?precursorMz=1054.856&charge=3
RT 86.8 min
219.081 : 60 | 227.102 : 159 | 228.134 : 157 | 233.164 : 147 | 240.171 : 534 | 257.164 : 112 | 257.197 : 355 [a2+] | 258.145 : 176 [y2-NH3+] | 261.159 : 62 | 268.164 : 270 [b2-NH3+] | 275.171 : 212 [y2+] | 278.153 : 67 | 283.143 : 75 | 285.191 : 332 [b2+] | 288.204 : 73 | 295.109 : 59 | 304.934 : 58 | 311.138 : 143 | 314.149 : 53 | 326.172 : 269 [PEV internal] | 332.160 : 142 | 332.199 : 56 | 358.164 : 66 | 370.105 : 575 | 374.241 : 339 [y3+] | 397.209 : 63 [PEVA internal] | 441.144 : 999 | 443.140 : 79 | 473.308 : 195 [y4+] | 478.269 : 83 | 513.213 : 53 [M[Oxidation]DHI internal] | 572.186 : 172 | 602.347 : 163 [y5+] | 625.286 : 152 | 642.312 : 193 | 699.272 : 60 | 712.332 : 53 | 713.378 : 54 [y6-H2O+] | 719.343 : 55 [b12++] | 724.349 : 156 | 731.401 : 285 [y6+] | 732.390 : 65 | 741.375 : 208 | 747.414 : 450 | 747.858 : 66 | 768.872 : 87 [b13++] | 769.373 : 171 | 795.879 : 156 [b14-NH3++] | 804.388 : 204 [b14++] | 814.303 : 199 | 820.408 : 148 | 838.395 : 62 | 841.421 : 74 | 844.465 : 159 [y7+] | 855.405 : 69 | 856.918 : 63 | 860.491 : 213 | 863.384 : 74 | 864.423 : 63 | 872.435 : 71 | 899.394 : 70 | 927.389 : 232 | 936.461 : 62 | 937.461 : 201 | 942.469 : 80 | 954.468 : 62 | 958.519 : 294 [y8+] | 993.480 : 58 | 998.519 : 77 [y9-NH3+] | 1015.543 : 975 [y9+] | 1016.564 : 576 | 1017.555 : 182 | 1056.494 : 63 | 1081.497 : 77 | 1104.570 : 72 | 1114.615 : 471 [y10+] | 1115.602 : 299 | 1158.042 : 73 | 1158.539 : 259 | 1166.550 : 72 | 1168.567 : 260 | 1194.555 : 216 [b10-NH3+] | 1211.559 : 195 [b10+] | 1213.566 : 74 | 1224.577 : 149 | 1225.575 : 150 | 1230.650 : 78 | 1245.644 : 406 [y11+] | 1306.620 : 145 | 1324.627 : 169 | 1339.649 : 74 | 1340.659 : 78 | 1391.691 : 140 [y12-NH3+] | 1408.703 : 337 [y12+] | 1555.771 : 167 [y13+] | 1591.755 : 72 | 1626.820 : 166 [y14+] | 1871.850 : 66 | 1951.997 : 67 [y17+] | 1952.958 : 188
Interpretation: K[Carbamyl]ILDGEM[Oxidation]DHIPEVAFYMVGNIEEVVQK (90%)
PTMs: carbamylation on K1 and oxidation on M7
Molecular formula: C140H220N34O45S2
Share of listed intensity explained: 40%
Source protein: ATP synthase subunit beta (DPMN_063231, A0A9D4HJY7)
Species: Dreissena polymorpha
Residues the ladder does not order: K1-I2, L3-I10, P11-E12, Q26-K27

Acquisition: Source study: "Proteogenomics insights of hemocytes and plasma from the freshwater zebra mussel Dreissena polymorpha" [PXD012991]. The sample is from Dreissena polymorpha. Proteogenomic study of zebra mussel hemolymph combining RNA-seq-derived protein databases with shotgun proteomics to discover immune proteins in hemocytes and plasma. Four hemolymph-derived protein samples were analysed. The proteins had been digested by trypsin. Instrument | Q Exactive.